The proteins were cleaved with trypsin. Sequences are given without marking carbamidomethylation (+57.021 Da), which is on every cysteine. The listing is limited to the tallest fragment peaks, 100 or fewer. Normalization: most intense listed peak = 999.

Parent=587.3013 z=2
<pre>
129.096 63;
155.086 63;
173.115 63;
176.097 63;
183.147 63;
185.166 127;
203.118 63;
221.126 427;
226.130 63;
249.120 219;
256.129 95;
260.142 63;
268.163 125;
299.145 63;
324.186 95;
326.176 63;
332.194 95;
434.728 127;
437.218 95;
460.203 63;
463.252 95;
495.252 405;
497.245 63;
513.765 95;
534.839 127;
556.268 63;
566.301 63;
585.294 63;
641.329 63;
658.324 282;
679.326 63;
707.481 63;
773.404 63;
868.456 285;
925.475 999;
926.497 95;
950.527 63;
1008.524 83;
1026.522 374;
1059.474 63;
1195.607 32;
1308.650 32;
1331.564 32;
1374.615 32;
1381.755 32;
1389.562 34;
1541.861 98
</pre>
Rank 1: FTGPLYYANK, probability 0.99
Modified residues: none
Chemical formula: C57H80N12O15
Calculated monoisotopic mass: 1172.5866 Da
Precursor error: +1.2 ppm
Share of listed intensity explained: 64%
Bond coverage: 6 of 9
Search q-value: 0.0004
Measured neutral mass: 1172.588 Da
Residues whose order the peaks leave open: P4-L5, A8-K10
What each peak is: 332.194 -> y_3, 495.252 -> y_4, 658.324 -> y_5, 868.456 -> y_7, 434.728 -> y_7²⁺, 925.475 -> y_8, 463.252 -> y_8²⁺, 1026.522 -> y_9, 513.765 -> y_9²⁺, 249.120 -> b_2, 679.326 -> b_6, 1008.524 -> y_9-H2O, 221.126 -> a_2, 256.129 -> int. TGP, 268.163 -> int. GPL